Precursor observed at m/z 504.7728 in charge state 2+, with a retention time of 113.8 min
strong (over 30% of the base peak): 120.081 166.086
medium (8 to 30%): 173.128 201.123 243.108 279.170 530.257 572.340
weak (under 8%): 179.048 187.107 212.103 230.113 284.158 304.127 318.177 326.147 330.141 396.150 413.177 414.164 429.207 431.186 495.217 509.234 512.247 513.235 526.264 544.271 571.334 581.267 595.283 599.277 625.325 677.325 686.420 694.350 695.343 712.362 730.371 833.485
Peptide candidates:
1. VSNQTLSLF: 0.99
Modifications: none
Calculated monoisotopic mass: 1007.5288 Da
Precursor error: +2.3 ppm
Bond coverage: 5 of 8
From protein: Alpha-2-macroglobulin (A2M, P01023)
Organism: Homo sapiens
Order not fixed by the main ion series: V1-S2, N3-Q4, L6-S7
Annotation: 166.086 [y1+ +F] | 279.170 [y2+ +L] | 187.107 [b2+ +VS] | 429.207 [b4+ +NQ] | 530.257 [b5+ +T] | 730.371 [b7+ +LS] | 512.247 [b5-H2O+] | 625.325 [b6-H2O+] | 712.362 [b7-H2O+] | 173.128 [internal LS-CO] | 201.123 [internal LS] | 212.103 [internal QT-H2O] | 230.113 [internal QT] | 243.108 [internal NQ] | 330.141 [internal SNQ] | 431.186 [internal SNQT] | 120.081 [Imm-F]

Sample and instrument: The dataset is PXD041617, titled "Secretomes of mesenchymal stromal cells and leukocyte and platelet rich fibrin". The sample was prepared from Homo sapiens. Experimental condition: material: L-PRF conditioned medium; extract: conditioned medium, 3 kDa ultrafiltration. Digested with trypsin. Spectra were recorded on LTQ Orbitrap Elite using HCD fragmentation.